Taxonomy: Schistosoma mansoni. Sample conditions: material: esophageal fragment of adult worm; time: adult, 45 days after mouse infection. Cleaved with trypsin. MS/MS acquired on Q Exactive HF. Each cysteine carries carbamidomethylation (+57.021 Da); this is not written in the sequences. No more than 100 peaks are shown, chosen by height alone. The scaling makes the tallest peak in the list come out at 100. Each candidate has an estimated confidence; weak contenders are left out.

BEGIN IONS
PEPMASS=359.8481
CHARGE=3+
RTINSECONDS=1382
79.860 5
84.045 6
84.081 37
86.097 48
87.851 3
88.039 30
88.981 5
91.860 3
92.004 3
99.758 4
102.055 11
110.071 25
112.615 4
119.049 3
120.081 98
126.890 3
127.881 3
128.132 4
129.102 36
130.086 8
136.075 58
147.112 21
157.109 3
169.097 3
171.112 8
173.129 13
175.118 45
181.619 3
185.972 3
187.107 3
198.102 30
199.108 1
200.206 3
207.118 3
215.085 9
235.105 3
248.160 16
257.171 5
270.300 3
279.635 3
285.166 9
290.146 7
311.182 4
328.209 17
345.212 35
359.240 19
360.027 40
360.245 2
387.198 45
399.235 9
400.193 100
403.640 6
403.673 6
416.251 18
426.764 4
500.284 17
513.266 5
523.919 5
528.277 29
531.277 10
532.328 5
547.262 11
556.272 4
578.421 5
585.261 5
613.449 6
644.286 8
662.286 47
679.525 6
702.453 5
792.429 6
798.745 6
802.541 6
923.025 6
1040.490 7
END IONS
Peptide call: RGADFDAPTK (secure)
PTMs: none | Molecular formula: C46H72N14O16 | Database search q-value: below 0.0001 | Observed mass: 1076.522 Da | Residues the ladder does not order: R1-A3
Annotation: [(147.112, "y1 +K"), (248.160, "y2 +T"), (345.212, "y3 +P"), (416.251, "y4 +A"), (531.277, "y5 +D"), (285.166, "b3 +RGA"), (400.193, "b4 +D"), (547.262, "b5 +F"), (662.286, "b6 +D"), (129.102, "y1-H2O"), (130.086, "y1-NH3"), (513.266, "y5-H2O"), (257.171, "a3"), (84.081, "immonium K-NH3"), (88.039, "immonium D"), (120.081, "immonium F")]